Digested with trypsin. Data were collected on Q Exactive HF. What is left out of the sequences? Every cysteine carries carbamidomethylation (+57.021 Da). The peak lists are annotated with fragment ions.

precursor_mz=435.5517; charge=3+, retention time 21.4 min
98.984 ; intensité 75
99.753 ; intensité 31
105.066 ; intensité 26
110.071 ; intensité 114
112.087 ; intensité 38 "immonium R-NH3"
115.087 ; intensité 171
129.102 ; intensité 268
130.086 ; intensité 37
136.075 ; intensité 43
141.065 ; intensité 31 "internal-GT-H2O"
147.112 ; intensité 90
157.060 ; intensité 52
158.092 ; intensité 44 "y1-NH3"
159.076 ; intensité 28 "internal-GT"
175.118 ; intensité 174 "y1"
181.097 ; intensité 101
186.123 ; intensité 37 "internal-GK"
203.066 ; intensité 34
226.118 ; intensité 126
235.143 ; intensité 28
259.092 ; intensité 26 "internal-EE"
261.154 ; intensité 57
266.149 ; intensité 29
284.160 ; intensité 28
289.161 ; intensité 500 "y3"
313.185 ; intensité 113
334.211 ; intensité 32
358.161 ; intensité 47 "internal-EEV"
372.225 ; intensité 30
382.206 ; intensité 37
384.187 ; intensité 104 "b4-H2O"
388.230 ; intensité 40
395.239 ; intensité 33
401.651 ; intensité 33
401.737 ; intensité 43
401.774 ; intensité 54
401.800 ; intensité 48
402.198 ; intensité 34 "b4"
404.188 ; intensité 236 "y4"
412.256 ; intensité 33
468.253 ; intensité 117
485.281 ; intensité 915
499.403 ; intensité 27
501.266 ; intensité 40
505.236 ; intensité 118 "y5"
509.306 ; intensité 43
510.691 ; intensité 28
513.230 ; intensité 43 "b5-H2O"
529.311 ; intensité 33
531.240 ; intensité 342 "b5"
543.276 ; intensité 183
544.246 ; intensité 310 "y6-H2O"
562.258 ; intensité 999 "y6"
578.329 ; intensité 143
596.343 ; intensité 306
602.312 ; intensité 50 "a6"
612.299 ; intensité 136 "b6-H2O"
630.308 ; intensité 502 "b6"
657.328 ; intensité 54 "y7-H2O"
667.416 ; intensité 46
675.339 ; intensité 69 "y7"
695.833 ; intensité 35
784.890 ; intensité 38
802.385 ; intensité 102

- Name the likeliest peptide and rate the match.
  SGKEEVIGTN[Deamidated]GGR 99%